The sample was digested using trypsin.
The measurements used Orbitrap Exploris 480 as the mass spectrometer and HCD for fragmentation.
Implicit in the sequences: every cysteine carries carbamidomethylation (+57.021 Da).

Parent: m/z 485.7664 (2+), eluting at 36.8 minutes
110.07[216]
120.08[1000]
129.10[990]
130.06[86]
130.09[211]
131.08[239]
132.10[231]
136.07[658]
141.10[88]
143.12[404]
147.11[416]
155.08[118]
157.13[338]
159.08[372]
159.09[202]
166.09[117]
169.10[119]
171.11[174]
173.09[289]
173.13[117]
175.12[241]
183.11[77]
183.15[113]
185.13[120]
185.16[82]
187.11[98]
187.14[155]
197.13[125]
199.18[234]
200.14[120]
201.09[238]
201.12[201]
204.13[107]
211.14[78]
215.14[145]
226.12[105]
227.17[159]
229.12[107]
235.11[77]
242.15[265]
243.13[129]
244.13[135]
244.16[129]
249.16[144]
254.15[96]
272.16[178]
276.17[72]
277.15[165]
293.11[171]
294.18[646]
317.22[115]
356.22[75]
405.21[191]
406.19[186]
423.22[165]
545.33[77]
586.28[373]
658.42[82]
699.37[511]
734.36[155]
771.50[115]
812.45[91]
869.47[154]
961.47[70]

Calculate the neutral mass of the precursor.
In daltons, 969.518, from (m/z − 1.00728) × 2.

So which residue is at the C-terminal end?
K (lysine).

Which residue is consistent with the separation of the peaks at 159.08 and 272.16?
Taking the difference yields 113.08, in agreement with leucine or isoleucine (L/I), residue mass 113.08.

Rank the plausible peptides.
TGILYEFK
Reliability: 0.99

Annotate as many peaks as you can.
147.11 [y1 +K], 294.18 [y2 +F], 423.22 [y3 +E], 586.28 [y4 +Y], 699.37 [y5 +L], 812.45 [y6 +I], 869.47 [y7 +G], 159.08 [b2 +TG], 272.16 [b3 +I], 129.10 [y1-H2O], 130.09 [y1-NH3], 277.15 [y2-NH3], 405.21 [y3-H2O], 406.19 [y3-NH3], 254.15 [b3-H2O], 131.08 [a2], 244.16 [a3], 143.12 [internal GI-CO], 171.11 [internal GI], 199.18 [internal IL-CO], 227.17 [internal IL], 293.11 [internal YE], 120.08 [imm F], 136.07 [imm Y]